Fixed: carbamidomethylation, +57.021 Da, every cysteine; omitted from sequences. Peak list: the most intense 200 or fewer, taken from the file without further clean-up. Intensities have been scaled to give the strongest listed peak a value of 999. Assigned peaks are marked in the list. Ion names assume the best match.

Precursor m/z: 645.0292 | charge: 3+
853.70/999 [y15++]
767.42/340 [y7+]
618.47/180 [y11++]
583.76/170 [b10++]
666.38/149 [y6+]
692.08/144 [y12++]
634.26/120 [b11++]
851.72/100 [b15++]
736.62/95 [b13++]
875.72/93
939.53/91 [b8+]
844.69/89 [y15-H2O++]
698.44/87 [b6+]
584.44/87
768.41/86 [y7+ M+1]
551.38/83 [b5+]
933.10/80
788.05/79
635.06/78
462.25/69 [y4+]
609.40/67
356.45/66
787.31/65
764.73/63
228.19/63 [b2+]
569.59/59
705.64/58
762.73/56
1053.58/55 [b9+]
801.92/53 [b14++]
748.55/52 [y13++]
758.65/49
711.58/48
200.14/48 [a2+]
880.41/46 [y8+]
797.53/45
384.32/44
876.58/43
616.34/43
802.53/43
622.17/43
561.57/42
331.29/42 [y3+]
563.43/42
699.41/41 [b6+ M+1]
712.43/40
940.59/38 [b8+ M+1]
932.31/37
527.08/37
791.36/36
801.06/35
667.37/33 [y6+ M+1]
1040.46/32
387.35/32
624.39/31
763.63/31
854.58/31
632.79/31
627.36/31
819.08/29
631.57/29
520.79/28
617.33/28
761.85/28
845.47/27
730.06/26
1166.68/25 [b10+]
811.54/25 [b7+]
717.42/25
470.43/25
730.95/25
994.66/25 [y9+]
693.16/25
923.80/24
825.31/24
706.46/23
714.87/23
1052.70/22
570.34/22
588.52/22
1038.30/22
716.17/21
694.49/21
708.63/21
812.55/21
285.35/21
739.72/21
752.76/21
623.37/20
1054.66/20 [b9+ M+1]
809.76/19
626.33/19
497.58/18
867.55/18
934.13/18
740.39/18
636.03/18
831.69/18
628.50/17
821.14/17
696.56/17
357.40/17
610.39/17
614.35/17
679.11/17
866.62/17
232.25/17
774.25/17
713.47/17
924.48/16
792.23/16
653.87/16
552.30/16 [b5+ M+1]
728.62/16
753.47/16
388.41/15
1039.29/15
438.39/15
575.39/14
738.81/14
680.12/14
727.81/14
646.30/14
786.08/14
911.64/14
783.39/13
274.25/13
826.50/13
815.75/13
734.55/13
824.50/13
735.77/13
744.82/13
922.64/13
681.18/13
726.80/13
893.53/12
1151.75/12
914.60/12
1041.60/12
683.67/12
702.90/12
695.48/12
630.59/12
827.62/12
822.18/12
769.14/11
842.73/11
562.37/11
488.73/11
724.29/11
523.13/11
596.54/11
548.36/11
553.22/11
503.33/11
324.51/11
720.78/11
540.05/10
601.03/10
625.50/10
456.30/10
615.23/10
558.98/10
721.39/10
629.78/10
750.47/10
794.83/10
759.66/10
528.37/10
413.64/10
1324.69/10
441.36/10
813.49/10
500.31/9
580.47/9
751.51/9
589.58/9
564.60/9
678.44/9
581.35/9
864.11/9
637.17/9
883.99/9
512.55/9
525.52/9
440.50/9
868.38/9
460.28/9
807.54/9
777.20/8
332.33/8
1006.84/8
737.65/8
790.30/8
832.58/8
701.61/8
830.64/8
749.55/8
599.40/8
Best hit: NIPLIFLQNITGFMVGR
Probability: 0.99
Modifications: none | Precursor error: +0.1 ppm | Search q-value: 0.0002 | Observed mass: 1932.066 Da | Stretches of unproven order: N1-I2, P3-L4, G12-F13, G16-R17

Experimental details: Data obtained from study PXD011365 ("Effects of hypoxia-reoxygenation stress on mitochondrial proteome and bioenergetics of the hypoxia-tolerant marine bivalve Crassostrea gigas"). Sample organism: Magallana gigas. Digested with trypsin. MS2 resolution: low (0.5 m/z tolerance).